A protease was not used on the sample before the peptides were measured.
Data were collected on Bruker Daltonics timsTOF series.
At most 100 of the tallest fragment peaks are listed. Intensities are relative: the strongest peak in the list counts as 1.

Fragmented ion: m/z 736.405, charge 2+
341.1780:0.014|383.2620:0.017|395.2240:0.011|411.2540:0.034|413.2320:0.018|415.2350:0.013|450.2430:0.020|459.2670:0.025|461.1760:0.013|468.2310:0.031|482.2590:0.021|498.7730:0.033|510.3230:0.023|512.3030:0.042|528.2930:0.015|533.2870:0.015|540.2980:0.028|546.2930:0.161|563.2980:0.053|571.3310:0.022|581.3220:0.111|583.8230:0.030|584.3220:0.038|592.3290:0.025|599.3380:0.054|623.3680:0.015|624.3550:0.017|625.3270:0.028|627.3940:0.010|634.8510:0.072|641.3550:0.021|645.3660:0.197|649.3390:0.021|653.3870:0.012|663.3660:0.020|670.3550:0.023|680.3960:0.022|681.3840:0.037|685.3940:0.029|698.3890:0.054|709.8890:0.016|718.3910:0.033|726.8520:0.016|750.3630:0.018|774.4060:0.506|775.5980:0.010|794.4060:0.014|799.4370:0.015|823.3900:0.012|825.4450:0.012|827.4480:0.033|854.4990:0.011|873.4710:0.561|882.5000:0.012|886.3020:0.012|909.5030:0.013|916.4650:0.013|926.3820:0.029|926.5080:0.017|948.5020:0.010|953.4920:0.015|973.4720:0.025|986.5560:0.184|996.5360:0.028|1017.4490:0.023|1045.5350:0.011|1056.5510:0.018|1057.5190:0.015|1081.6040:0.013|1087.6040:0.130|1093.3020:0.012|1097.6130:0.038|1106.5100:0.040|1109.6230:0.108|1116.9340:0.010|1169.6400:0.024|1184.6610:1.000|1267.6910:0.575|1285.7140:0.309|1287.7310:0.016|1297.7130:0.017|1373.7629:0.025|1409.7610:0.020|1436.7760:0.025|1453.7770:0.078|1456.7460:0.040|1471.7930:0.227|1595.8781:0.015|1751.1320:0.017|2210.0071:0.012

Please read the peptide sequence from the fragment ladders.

Charge 2+ and m/z 736.405 put the neutral mass of the precursor at 1470.795 Da.

We read the y series from the C-terminus, starting from water plus a proton (19.018):
y 459.2670: +440.2492 = a gap, left open
y 546.2930: +87.0260 = S
y 645.3660: +99.0730 = V
y 774.4060: +129.0400 = E
y 873.4710: +99.0650 = V
y 986.5560: +113.0850 = L/I
y 1087.6040: +101.0480 = T
y 1184.6610: +97.0570 = P
y 1285.7140: +101.0530 = T
Between the last y ion and the whole peptide (MH+): 186.09 = a gap consistent with W, or S + V

In the b series, reading runs from the N-terminus and begins at a proton (1.007):
b 599.3380: +598.3307 = a gap, left open
b 698.3890: +99.0510 = V
b 827.4480: +129.0590 = E
b 926.5080: +99.0600 = V
b 1169.6400: +243.1320 = a gap consistent with D + K, or R + S
Step from the final b ion to the whole peptide (MH+ - H2O): 284.15 = a gap consistent with Q + R

From b 1169.6400, y 459.2670 and the neutral mass: 156.10 = R

The steps fix [186.09 Da]TPTLVEVSR[284.15 Da], where a mass stands for residues that they leave open. L stands for leucine or isoleucine, which have the same mass.

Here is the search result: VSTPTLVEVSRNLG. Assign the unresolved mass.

VS accounts for the 186.09 gap (calc. 186.100).
NLG accounts for the 284.15 gap (calc. 284.148).
Peptide mass: 1470.804 Da (calculated).

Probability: 0.99
Peak annotations: 411.2540 (int(PTLV)) | 413.2320 (int(TPTL)) | 459.2670 (y4) | 528.2930 (y5-18) | 540.2980 (int(PTLVE)) | 546.2930 (y5) | 581.3220 (b6-18) | 583.8230 (y11-18^2) | 584.3220 (y11-17^2) | 599.3380 (b6) | 634.8510 (y12-17^2) | 645.3660 (y6) | 680.3960 (b7-18) | 698.3890 (b7) | 774.4060 (y7) | 827.4480 (b8) | 873.4710 (y8) | 926.5080 (b9) | 986.5560 (y9) | 1087.6040 (y10) | 1169.6400 (b11) | 1184.6610 (y11) | 1267.6910 (y12-18) | 1285.7140 (y12) | 1471.7930 (parent)